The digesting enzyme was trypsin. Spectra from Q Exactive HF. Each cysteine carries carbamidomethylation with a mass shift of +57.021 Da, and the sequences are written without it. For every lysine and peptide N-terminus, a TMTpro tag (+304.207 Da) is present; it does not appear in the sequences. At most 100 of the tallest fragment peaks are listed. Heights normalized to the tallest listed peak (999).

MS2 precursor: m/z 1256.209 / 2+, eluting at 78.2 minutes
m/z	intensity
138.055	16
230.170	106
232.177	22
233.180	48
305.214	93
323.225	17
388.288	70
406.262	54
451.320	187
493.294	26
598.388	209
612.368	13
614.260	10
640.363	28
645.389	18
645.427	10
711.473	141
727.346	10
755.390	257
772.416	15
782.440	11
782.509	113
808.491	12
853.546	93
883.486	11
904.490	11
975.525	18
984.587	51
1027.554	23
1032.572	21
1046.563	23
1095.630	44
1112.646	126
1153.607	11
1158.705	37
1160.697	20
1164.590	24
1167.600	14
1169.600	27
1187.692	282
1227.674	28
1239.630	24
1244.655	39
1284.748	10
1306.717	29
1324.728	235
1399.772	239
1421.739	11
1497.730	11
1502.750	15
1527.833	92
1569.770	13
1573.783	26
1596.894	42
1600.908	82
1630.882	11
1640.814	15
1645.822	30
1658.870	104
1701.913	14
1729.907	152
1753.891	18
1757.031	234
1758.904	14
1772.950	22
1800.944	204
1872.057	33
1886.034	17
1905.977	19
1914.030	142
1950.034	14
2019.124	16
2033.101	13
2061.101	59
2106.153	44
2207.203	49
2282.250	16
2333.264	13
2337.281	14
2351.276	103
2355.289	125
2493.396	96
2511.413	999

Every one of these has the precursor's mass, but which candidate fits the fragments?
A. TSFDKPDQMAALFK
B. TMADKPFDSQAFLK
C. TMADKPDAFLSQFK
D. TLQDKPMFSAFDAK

It's A: TSFDKPDQMAALFK.

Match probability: 0.99
Assignments: 451.320 y(1) +K, 598.388 y(2) +F, 711.473 y(3) +L, 782.509 y(4) +A, 853.546 y(5) +A, 984.587 y(6) +M, 1112.646 y(7) +Q, 1227.674 y(8) +D, 1324.728 y(9) +P, 1757.031 y(10) +K, 1872.057 y(11) +D, 2019.124 y(12) +F, 2106.153 y(13) +S, 406.262 b(1) +T, 493.294 b(2) +S, 640.363 b(3) +F, 755.390 b(4) +D, 1187.692 b(5) +K, 1284.748 b(6) +P, 1399.772 b(7) +D, 1527.833 b(8) +Q, 1658.870 b(9) +M, 1729.907 b(10) +A, 1800.944 b(11) +A, 1914.030 b(12) +L, 2061.101 b(13) +F, 1306.717 y(9)-H2O, 612.368 a(3), 1630.882 a(9), 1701.913 a(10), 1772.950 a(11), 1886.034 a(12), 2033.101 a(13), 2511.413 precursor, 614.260 internal PDQMAA, 645.389 internal DKP, 782.440 internal SFDK, 305.214 tag ion